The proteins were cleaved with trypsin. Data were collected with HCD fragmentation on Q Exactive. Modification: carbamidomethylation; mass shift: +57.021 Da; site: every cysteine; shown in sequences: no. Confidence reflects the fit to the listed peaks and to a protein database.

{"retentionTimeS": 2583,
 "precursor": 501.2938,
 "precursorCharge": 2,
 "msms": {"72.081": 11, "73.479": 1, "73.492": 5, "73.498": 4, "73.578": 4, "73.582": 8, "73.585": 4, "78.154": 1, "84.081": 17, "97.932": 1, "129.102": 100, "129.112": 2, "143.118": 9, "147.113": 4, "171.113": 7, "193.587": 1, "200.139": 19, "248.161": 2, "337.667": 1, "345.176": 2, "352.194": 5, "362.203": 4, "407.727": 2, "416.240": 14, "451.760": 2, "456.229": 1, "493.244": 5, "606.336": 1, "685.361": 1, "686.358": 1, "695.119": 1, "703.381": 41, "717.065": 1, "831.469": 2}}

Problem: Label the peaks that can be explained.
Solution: 147.11 is y1 +K, 248.16 is y2 +T, 362.20 is y3 +N, 493.24 is y4 +M, 703.38 is y6 +PL, 352.19 is y6^2, 831.47 is y7 +K, 416.24 is y7^2, 451.76 is y8^2 +A, 171.11 is b2 +VA, 129.10 is y1-H2O, 345.18 is y3-NH3, 686.36 is y6-NH3, 407.73 is y7-NH3^2, 143.12 is a2, 456.23 is int(PLMN), 72.08 is imm(V), 84.08 is imm(K-NH3)

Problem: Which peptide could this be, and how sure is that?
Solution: VAKPLMNTK
How sure: 99%

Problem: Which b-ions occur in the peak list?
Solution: b2.